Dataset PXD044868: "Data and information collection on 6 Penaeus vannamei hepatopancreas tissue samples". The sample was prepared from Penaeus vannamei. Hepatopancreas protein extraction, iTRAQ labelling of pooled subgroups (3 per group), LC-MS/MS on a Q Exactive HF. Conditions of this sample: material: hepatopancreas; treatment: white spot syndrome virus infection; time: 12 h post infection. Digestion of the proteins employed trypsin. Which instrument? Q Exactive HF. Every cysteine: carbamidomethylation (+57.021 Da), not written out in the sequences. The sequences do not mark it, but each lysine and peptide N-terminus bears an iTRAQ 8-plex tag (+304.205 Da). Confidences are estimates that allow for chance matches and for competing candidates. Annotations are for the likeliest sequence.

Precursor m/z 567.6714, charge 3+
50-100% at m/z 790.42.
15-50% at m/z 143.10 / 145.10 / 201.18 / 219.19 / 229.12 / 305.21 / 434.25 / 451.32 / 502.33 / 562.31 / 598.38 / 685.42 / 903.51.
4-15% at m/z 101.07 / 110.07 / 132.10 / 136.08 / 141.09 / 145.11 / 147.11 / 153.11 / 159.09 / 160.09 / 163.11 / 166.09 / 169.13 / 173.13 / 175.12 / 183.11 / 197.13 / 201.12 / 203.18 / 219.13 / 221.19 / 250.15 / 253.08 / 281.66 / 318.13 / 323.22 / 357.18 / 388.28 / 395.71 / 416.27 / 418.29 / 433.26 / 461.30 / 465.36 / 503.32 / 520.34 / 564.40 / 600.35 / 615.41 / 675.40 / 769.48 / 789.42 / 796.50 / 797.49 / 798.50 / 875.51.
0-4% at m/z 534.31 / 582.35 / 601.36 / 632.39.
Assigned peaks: y1 +F (166.09); y2 +K (598.38); y3 +S (685.42); y4 +I (798.50); b1 +E (434.25); b2 +Q (562.31); b3 +I (675.40); b4 +D (790.42); b5 +L (903.51); a2 (534.31); a5 (875.51); int. IS-CO (173.13); int. IS-H2O (183.11); int. IS (201.12); int. ID (229.12); int. QID (357.18); int. SK-H2O (502.33); int. SK (520.34); imm Q (101.07)
Candidate: EQIDLISKF (99%)
Mods: only the fixed ones; Formula: C64[13C]14H129N17[15N]2O22; Precursor mass error: -2.7 ppm; Protein: Collagen alpha-1(XVI) chain (C7M84_023330, A0A3R7PV40); Termini: one end was not made by the enzyme